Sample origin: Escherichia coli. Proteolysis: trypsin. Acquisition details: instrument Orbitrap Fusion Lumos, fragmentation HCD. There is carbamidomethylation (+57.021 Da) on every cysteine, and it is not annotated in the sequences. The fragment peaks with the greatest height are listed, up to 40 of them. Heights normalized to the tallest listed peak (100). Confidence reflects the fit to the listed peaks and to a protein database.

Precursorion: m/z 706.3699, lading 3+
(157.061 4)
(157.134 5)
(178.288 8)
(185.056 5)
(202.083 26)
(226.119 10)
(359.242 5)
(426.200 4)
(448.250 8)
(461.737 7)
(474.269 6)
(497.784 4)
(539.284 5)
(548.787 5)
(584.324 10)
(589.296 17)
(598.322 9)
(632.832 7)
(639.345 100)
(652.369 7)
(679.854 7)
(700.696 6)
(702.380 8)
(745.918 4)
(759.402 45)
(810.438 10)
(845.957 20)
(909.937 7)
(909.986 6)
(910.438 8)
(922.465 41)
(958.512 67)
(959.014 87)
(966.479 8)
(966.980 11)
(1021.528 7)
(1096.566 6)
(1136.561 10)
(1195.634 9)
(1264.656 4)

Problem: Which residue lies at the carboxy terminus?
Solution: Arginine, written R.

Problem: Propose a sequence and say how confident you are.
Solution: SNPQAELIKDVYGIDDALR (prob. 99%)

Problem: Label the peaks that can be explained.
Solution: 185.056 [b2-NH3], 202.083 [b2], 226.119 [int. PQ], 359.242 [y3], 426.200 [int. PQAE], 461.737 [y8++], 474.269 [y4], 539.284 [int. PQAEL], 548.787 [b10++], 589.296 [y5], 598.322 [b11++], 632.832 [y11++], 639.345 [y17+++], 652.369 [int. PQAELI], 679.854 [b12++], 700.696 [precursor-NH3+++], 702.380 [y6], 745.918 [y13++], 759.402 [y7], 810.438 [y14++], 845.957 [y15++], 909.986 [y16++], 922.465 [y8], 958.512 [y17++], 959.014 [y17++ 13C], 1021.528 [y9], 1096.566 [b10], 1136.561 [y10], 1195.634 [b11], 1264.656 [y11]